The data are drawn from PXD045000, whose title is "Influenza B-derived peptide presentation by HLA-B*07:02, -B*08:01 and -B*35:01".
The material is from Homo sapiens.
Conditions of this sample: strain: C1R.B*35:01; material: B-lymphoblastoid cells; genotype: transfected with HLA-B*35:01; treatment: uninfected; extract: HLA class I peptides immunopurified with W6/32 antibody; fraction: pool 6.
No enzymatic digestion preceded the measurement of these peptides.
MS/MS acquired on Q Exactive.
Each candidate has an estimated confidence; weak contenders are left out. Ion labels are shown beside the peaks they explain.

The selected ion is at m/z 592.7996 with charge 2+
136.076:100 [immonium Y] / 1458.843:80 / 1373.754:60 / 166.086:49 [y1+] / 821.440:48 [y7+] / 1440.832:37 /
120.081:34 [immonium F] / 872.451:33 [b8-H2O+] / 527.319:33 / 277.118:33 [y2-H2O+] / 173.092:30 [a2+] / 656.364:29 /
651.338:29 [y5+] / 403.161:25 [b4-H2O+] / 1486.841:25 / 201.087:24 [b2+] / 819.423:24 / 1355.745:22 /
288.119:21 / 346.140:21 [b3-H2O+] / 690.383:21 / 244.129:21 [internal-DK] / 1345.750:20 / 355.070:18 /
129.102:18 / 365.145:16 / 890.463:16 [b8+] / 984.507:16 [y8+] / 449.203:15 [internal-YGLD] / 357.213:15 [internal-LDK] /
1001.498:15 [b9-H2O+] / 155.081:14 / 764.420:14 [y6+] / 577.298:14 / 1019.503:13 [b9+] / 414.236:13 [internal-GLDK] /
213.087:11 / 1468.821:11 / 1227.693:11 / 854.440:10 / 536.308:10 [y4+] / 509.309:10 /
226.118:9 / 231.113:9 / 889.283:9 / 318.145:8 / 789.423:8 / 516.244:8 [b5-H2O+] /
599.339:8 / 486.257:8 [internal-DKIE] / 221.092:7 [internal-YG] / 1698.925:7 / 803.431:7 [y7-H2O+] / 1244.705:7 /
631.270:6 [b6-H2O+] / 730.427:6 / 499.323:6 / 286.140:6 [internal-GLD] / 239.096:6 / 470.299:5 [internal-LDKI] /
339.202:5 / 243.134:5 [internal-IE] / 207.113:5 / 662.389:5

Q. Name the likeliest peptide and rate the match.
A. EAYGLDKIEF
P(correct): 99%

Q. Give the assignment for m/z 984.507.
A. Assignment for m/z 984.507: y8+, i.e. the last 8 residues (YGLDKIEF), charge 1+.